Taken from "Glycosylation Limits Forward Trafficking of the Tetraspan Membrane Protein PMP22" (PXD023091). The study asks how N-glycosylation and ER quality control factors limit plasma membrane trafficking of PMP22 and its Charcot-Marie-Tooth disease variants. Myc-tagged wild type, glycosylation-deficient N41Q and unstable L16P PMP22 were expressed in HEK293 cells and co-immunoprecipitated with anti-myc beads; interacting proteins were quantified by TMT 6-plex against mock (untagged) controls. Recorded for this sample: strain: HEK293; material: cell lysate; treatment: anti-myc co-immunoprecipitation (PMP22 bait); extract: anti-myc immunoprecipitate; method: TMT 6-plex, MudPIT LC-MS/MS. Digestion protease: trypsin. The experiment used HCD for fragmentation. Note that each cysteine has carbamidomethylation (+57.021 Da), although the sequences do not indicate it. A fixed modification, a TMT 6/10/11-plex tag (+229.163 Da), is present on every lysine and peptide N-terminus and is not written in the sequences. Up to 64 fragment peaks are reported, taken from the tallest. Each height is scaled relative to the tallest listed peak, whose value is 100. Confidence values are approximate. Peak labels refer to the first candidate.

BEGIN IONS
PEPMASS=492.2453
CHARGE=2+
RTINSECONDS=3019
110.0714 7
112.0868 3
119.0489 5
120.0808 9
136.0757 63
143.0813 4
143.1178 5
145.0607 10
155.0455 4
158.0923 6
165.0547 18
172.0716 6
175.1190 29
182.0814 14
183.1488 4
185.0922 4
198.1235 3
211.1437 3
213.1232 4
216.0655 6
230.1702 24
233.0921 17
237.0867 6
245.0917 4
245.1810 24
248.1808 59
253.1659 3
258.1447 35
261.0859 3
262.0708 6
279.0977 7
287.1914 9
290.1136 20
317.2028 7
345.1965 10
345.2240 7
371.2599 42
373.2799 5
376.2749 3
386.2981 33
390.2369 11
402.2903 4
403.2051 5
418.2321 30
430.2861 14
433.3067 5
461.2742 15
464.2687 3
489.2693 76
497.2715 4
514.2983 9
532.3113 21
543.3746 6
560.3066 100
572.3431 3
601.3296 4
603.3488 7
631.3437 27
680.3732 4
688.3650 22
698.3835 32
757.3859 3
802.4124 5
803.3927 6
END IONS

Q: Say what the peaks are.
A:
560.3066,b4
489.2693,b3
136.0757,Imm-Y
418.2321,b2
631.3437,b5
230.1702,whole tag
688.3650,b6
532.3113,a4
461.2742,a3
182.0814,y1
390.2369,a2
287.1914,b1
603.3488,a5
279.0977,y2-NH3
802.4124,b7

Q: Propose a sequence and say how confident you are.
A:
* GMAAAGNY	secure

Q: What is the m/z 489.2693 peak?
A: m/z 489.2693 is identified as b3, representing the first 3 residues (GMA), charge 1+.

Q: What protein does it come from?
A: RNA-splicing ligase RtcB homolog (RTCB, Q9Y3I0), residues 309 to 316.

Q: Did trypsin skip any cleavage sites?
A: None.